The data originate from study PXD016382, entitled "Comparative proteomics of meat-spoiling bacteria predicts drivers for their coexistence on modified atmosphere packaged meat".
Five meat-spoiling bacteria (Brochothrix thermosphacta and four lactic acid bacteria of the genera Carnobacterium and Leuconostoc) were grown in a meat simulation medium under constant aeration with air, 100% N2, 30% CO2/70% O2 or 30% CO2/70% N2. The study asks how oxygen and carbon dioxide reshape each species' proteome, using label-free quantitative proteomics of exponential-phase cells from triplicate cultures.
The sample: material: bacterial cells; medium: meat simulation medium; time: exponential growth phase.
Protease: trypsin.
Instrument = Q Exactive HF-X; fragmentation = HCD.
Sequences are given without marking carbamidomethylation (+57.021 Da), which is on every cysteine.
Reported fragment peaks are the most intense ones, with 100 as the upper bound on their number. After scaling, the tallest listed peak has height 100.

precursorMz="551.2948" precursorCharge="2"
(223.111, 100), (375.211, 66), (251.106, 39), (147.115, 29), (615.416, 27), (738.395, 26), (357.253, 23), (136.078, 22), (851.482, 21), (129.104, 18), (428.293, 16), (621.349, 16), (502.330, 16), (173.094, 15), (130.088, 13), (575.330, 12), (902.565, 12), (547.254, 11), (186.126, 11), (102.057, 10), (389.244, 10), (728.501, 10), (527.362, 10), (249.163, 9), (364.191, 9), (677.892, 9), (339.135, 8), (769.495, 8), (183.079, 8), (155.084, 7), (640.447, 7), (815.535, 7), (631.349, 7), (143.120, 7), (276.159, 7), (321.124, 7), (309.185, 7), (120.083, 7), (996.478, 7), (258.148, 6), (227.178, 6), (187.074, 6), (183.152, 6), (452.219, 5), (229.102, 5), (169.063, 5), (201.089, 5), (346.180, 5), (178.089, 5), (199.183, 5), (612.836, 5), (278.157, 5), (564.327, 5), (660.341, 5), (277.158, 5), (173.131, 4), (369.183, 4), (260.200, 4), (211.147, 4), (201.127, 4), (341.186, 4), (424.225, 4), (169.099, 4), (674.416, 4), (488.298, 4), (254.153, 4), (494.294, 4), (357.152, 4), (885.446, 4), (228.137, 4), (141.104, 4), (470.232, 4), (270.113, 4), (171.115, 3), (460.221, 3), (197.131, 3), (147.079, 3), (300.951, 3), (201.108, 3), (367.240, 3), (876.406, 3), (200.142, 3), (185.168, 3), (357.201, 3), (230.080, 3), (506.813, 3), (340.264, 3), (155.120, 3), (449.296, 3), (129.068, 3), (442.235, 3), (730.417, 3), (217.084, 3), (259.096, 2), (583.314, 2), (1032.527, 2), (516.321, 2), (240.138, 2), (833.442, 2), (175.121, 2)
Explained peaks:
147.115: y_1 +K
278.157: y_2 +M
375.211: y_3 +P
488.298: y_4 +I
575.330: y_5 +S
738.395: y_6 +Y
851.482: y_7 +L
251.106: b_2 +SY
364.191: b_3 +L
129.104: y_1-H2O
130.088: y_1-NH3
357.201: y_3-H2O
346.180: b_3-H2O
223.111: a_2
136.078: imm Y
Rank 1: SYLYSIPMK (prob. 99%)
Modified residues: none
Theoretical neutral mass: 1100.5576 Da
Explained intensity: 42%
Backbone bonds with an ion: 7 of 8
Protein: Acetate kinase (ackA, A0A2R8A1N6)
Protein positions: 158-166
Protein's organism: Carnobacterium divergens
Measured neutral mass: 1100.575 Da
Order not shown by the fragments: S1-Y2
Probable co-eluting peptide: EASSIILLEK/2 at m/z 551.83, with b_2 201.089, y_2 276.159, y_3 389.244, y_4 502.330, y_5 615.416, y_6 728.501, y_7 815.535, y_8 902.565